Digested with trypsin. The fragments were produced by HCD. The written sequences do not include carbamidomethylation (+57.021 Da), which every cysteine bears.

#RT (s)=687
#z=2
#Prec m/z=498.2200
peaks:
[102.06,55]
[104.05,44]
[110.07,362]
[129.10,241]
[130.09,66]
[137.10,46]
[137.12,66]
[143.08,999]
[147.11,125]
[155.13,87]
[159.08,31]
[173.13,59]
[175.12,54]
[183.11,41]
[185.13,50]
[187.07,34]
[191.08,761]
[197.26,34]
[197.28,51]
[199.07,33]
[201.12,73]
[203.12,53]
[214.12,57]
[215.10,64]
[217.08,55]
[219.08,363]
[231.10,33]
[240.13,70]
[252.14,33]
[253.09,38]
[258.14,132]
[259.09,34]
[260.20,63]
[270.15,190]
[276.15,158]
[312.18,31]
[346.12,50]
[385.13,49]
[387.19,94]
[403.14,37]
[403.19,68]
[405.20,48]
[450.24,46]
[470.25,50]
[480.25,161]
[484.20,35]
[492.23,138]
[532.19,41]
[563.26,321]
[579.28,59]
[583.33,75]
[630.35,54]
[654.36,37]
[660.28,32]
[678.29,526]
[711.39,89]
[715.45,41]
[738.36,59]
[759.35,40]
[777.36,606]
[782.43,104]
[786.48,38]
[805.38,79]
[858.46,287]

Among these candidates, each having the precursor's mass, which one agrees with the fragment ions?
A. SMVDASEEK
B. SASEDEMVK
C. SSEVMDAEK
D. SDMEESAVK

It's A: SMVDASEEK. b and y ions that find a matching peak: 8 for A, 2 for B, 2 for C and 1 for D.

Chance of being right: 99%
What each peak is: 102.06 = imm(E), 104.05 = imm(M), 129.10 = y1-H2O, 130.09 = y1-NH3, 147.11 = y1, 159.08 = internal AS, 187.07 = internal DA, 191.08 = a2, 199.07 = internal SE-H2O, 215.10 = internal VD, 217.08 = internal SE, 219.08 = b2, 231.10 = internal EE-CO, 258.14 = y2-H2O, 259.09 = internal EE, 276.15 = y2, 346.12 = internal SEE, 387.19 = y3-H2O, 403.14 = internal DASE, 405.20 = y3, 492.23 = y4, 563.26 = y5, 660.28 = y6-H2O, 678.29 = y6, 759.35 = y7-H2O, 777.36 = y7